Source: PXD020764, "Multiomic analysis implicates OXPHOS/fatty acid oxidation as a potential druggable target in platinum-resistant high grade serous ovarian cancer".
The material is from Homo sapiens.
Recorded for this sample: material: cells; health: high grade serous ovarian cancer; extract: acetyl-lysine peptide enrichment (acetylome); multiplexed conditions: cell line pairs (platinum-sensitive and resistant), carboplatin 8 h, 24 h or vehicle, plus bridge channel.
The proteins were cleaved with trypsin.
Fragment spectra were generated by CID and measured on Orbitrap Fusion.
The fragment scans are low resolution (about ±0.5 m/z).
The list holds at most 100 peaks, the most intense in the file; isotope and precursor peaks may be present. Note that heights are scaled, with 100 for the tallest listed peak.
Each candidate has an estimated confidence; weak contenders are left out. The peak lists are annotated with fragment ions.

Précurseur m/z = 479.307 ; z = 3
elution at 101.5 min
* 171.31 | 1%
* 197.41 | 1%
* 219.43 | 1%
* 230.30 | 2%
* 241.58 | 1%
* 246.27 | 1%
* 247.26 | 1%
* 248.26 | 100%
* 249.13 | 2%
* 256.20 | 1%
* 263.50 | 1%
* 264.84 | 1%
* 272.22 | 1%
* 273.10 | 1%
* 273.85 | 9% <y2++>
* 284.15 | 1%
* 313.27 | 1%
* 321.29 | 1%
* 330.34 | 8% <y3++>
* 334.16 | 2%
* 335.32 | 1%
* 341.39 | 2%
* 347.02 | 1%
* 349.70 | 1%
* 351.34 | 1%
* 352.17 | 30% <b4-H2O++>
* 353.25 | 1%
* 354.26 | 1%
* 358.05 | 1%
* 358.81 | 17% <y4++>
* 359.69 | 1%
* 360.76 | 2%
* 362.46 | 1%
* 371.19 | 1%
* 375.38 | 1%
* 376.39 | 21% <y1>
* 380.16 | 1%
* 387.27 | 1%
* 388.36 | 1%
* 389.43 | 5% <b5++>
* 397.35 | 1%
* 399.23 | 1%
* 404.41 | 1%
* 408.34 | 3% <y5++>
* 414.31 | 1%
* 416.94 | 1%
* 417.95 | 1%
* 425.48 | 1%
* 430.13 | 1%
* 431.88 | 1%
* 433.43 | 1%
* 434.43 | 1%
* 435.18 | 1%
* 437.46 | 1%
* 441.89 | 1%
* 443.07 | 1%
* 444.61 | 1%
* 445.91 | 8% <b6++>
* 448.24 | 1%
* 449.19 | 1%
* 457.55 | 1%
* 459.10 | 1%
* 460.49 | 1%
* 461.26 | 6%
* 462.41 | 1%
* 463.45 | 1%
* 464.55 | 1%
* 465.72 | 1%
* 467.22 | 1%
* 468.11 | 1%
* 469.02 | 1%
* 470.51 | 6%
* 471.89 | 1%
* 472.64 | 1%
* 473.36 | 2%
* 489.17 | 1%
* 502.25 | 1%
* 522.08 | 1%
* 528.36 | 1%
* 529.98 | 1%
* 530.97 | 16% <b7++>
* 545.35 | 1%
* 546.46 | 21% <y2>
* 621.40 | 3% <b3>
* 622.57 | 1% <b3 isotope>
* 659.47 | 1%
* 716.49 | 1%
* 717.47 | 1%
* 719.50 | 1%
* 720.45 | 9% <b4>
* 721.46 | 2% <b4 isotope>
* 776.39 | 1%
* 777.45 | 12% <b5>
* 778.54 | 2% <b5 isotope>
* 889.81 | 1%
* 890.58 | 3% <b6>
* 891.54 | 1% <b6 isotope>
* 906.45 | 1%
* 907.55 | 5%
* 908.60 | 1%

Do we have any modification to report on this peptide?
Yes, the peptide carries a TMT 6/10/11-plex tag on the N-terminus, acetylation on K7 and a TMT 6/10/11-plex tag on K8.

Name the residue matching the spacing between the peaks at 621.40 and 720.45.
Gap 99.05: valine (V), residue mass 99.07.

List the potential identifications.
(+229.16)-MIFVGIK(+42.01)K(+229.16)
Conf.: high, 99%

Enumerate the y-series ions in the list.
y1, y2, y3, y4 and y5.